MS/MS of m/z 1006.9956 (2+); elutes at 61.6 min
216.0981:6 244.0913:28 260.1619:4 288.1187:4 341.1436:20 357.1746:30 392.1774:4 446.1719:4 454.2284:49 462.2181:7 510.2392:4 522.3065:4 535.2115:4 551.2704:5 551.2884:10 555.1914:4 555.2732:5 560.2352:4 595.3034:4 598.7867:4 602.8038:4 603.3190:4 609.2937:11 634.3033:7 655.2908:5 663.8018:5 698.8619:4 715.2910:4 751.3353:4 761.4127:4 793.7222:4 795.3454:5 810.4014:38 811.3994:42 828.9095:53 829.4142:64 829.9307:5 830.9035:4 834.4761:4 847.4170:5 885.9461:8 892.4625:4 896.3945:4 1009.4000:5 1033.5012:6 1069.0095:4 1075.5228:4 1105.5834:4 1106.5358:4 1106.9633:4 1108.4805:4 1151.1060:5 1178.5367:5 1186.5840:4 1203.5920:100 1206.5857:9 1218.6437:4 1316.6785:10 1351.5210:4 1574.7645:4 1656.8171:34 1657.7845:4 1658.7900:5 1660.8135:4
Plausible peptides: {"(cam)-DAIPENLPPLTADFAEDK": "75%", "something else": "25%"}
Measured neutral mass: 2011.977 Da
Ion assignments: 462.22 is y4, 609.29 is y5, 795.35 is y7, 896.39 is y8, 1106.54 is y10, 1203.59 is y11, 1316.68 is y12, 1656.82 is y15, 828.91 is y15++, 244.09 is b2, 357.17 is b3, 454.23 is b4, 810.40 is b7, 1218.64 is b11, 1186.58 is y11-NH3, 216.10 is a2, 288.12 is internal-TAD, 341.14 is internal-PEN, 829.41 is y15++ iso1

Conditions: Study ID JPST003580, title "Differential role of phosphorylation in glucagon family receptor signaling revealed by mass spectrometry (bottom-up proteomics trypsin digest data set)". The sample analysed here came from Homo sapiens. Sample conditions: strain: FreeStyle 293-F; material: cells; treatment: vehicle (DMSO); time: 10 min. The digest was prepared with trypsin.